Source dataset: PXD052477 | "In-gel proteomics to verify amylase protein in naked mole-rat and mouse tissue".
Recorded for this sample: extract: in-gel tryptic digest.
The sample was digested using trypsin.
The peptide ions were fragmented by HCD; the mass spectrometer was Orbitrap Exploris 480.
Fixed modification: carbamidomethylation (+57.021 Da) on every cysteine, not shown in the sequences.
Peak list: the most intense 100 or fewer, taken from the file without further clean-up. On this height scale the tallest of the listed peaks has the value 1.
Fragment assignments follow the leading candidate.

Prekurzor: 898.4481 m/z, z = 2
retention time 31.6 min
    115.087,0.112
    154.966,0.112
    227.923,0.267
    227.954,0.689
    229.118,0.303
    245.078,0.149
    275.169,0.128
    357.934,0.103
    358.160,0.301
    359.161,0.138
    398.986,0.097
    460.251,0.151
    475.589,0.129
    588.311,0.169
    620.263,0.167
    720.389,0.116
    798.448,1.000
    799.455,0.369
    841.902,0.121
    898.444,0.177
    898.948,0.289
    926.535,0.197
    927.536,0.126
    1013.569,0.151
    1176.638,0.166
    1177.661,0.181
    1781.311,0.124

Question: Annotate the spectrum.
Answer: 275.169 = y2 +QK | 460.251 = y4 +GQ | 588.311 = y5 +Q | 798.448 = y7 +PI | 926.535 = y8 +K | 1013.569 = y9 +S | 1176.638 = y10 +Y | 841.902 = y14^2 | 229.118 = b2 +ID | 358.160 = b3 +E | 620.263 = b5 +FD | 898.444 = precursor^2 | 245.078 = int. DE | 359.161 = b3 iso1 | 799.455 = y7 iso1 | 898.948 = precursor^2 iso1 | 927.536 = y8 iso1

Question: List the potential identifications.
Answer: {"IDEFDYSKPIQGQQK": "99%"}

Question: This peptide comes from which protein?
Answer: Succinate dehydrogenase [ubiquinone] flavoprotein subunit, mitochondrial (Sdha, G5BPG8, Heterocephalus glaber), residues 602 to 616.

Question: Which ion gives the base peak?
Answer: What appears at m/z 798.448 is y7, namely the last 7 residues (PIQGQQK), charge 1+.